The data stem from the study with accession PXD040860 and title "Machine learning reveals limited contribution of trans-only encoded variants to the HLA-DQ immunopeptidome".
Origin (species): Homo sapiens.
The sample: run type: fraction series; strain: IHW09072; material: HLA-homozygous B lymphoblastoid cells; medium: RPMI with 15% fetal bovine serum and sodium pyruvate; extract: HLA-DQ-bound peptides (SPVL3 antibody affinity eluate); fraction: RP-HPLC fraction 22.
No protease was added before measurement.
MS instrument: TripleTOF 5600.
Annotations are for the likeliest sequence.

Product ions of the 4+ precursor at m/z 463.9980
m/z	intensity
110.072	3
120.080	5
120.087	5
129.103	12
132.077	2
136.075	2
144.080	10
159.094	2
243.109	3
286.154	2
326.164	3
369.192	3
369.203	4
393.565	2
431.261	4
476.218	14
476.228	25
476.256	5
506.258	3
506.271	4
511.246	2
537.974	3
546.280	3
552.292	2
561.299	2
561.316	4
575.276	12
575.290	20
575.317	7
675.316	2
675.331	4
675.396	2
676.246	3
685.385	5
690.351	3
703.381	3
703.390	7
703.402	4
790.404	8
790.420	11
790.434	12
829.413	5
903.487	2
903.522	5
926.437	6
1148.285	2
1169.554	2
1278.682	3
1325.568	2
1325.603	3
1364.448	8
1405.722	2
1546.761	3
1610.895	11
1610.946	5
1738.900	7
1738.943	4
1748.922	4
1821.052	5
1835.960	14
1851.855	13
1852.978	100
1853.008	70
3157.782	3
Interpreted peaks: 476.228 y3 | 575.290 y4 | 703.390 y5 | 790.420 y6 | 903.522 y7 | 393.565 y9+++ | 1610.895 y12 | 1738.943 y13 | 243.109 b2 | 546.280 b4 | 675.316 b5 | 1278.682 b10 | 685.385 y5-H2O | 1852.978 parent | 561.316 REFK internal | 120.080 immonium F | 159.094 immonium W
Proposed peptide: NQFREFKLSKVWRD (0.99)
Chemical formula: C85H129N25O22 | Precursor mass error: -6.2 ppm | Matched intensity: 41% | Bonds covered: 9 of 13 | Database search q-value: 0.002 | From protein: Transferrin receptor protein 1 (TFRC, P02786) | Protein positions: 171-184 | Neutral mass: 1851.963 Da